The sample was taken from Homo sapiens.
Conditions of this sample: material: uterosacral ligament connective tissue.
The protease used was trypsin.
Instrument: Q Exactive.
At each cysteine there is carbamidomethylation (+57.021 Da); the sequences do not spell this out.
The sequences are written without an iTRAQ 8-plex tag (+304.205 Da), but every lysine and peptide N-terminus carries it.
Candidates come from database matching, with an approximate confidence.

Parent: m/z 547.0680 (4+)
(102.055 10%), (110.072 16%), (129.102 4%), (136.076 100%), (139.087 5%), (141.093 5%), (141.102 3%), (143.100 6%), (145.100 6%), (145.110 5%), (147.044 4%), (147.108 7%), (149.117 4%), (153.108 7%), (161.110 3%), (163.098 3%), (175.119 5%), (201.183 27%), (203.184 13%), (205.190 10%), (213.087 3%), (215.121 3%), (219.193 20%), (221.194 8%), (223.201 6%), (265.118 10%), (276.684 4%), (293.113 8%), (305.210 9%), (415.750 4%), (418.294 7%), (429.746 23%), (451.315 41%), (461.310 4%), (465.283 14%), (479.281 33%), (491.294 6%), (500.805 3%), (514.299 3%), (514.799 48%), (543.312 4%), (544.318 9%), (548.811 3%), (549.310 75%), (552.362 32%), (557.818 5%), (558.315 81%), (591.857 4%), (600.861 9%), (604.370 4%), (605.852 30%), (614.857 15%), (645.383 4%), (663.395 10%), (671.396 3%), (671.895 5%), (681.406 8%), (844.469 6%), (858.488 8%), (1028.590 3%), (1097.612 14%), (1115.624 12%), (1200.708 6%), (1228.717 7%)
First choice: RPWNVASLIYETK - very high, 99%
Calculated monoisotopic mass: 2184.2516 Da
Intensity explained: 71%
Bonds covered: 10 of 12
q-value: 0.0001
Species: Homo sapiens
Measured neutral mass: 2184.243 Da
Assigned peaks:
y1	451.315
y2	552.362
y2^2	276.684
y3	681.406
y4	844.469
b1	461.310
b4	858.488
b4^2	429.746
b5^2	479.281
b6	1028.590
b6^2	514.799
b7	1115.624
b7^2	558.315
b8	1228.717
b8^2	614.857
b9^2	671.396
y3-H2O	663.395
b7-H2O	1097.612
b7-H2O^2	549.310
b8-H2O^2	605.852
a8	1200.708
YE-CO internal	265.118
YE internal	293.113
imm E	102.055
imm Y	136.076
whole tag	305.210
b9^2+i	671.895